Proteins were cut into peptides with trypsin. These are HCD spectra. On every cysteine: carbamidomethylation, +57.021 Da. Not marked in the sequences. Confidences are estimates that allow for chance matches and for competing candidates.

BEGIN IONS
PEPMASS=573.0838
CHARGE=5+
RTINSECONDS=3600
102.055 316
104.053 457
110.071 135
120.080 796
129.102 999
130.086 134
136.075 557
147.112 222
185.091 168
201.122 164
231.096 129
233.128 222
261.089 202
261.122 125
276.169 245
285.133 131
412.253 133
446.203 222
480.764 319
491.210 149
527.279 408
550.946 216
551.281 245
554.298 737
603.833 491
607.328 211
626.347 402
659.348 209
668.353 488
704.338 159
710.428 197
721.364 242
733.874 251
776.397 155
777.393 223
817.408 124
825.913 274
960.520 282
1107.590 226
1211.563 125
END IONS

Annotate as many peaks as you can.
147.112 y1, 710.428 y6, 960.520 y8, 480.764 y8^2, 1107.590 y9, 554.298 y9^2, 603.833 y10^2, 668.353 y11^2, 733.874 y12^2, 777.393 y13^2, 825.913 y14^2, 550.946 y14^3, 276.169 b2, 721.364 b6, 1211.563 b10, 129.102 y1-H2O, 130.086 y1-NH3, 659.348 y11-H2O^2, 817.408 y14-NH3^2, 704.338 b6-NH3, 185.091 internal PS, 231.096 internal TE, 233.128 internal PY-CO, 261.089 internal ME, 261.122 internal PY, 446.203 internal PAYN, 491.210 internal PYTE, 102.055 immonium E, 104.053 immonium M, 110.071 immonium H, 120.080 immonium F, 136.075 immonium Y, 551.281 y14^3 iso1

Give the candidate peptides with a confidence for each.
#1 FKPAYNPYTEPSMEVFSYHQGLKK: 99%

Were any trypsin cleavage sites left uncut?
The missed-cleavage count is 1, with no cut after K23.